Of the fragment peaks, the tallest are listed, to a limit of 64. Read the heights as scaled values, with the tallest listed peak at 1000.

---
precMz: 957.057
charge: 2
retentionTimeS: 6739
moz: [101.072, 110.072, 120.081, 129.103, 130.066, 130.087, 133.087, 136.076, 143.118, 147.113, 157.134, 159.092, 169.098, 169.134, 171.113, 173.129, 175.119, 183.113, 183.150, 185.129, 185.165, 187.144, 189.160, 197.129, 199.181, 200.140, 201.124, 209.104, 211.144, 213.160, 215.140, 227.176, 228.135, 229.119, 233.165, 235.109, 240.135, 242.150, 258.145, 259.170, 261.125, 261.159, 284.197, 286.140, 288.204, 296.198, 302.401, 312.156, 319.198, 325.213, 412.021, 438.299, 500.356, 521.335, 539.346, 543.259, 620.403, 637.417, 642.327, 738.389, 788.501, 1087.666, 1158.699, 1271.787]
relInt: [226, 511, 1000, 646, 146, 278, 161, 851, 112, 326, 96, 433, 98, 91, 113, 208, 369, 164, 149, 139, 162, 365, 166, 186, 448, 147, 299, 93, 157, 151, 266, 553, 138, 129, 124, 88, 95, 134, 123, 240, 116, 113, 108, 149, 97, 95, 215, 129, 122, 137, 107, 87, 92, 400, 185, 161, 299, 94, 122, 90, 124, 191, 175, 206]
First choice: DGLWAVLAWLSILATRK
Estimated confidence: 90%
Runners-up: n/a
Mods: none | Explained intensity: 21% | Bonds covered: 7 of 16 | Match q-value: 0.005
What each peak is: 147.113 y1, 788.501 y7, 1087.666 y9, 1158.699 y10, 1271.787 y11, 286.140 b3, 543.259 b5, 642.327 b6, 129.103 y1-18, 130.087 y1-17, 258.145 a3, 159.092 W immonium

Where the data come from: The biological source of the sample is Homo sapiens. Conditions of this sample: strain: U2OS; material: cells; treatment: MG132 (proteasome inhibitor); dose: 10 µM; time: 4 h; medium: DMEM with 10% fetal bovine serum; extract: diGly (K-ε-GG) antibody enrichment; fraction: pool P2. The peptides result from digestion with trypsin. Acquisition details: instrument Q Exactive, fragmentation HCD.